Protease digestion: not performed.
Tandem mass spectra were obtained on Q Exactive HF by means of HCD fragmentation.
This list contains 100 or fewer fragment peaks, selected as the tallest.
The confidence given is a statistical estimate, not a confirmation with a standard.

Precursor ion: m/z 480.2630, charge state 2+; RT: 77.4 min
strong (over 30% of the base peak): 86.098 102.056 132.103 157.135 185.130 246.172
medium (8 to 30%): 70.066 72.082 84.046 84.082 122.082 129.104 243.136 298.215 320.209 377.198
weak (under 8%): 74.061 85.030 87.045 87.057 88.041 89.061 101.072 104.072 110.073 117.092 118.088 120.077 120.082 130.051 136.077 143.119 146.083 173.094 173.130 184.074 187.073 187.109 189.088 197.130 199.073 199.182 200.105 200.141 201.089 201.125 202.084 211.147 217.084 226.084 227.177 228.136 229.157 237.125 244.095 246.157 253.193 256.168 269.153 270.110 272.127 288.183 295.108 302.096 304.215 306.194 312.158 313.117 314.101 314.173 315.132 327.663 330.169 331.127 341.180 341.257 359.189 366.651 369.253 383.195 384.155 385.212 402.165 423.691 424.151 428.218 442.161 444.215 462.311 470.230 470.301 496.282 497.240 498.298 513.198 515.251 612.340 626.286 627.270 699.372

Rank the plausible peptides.
ALLAENSEL (confident, 99%)

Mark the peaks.
86.10 -> Imm-L/I, 132.10 -> y(1), 157.14 -> a(2), 185.13 -> b(2), 102.06 -> Imm-E, 243.14 -> y(2)-H2O, 84.05 -> Imm-E-H2O, 298.22 -> b(3), 313.12 -> int. ENS-H2O, 314.17 -> int. LAE, 315.13 -> int. AEN, 331.13 -> int. ENS, 87.06 -> Imm-N, 369.25 -> b(4), 402.17 -> int. AENS, 428.22 -> int. LAEN, 330.17 -> y(3)-H2O, 498.30 -> b(5), 470.30 -> a(5), 612.34 -> b(6), 341.26 -> a(4), 444.22 -> y(4)-H2O, 699.37 -> b(7)

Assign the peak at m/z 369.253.
It is b(4) at m/z 369.253: the first 4 residues (ALLA), charge 1+.

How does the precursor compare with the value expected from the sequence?
Against the calculated m/z of 480.2558, the error is +14.9 ppm.

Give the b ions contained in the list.
b2, b3, b4, b5, b6 and b7.